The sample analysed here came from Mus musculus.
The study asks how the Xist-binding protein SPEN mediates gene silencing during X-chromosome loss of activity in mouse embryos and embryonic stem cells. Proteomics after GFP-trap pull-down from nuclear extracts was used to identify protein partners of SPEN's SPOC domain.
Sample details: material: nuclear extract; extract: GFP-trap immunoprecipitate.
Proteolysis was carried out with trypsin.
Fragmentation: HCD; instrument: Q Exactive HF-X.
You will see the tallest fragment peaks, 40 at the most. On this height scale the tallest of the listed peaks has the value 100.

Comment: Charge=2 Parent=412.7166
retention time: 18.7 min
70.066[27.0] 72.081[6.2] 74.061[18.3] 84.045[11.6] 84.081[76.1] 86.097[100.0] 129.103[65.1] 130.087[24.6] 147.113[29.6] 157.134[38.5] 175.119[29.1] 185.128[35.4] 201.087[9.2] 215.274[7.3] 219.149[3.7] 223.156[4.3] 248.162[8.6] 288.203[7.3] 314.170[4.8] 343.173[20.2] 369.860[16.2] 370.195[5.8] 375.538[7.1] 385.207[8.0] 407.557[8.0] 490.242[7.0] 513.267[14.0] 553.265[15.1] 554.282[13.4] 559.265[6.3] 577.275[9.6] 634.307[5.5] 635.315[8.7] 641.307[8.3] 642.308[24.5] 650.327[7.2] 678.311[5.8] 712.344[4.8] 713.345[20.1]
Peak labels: y1 +K (147.113) | y2 +T (248.162) | b3 +RAD (343.173) | b4 +F (490.242) | b5 +S (577.275) | y1-H2O (129.103) | y1-NH3 (130.087) | b5-H2O (559.265) | immonium T (74.061) | immonium K-NH3 (84.081)
Best match: RADFSTK
Est. probability: 95%
Mods: none
Molecular formula: C35H57N11O12
Monoisotopic mass: 823.4188 Da
Mass error: -0.2 ppm
Bonds covered: 4 of 6
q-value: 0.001
From protein: DNA mismatch repair protein Msh2 (Msh2, P43247)
Residues: 229-235
Taxon: Mus musculus
Neutral mass: 823.419 Da
Order taken from the database: R1-D3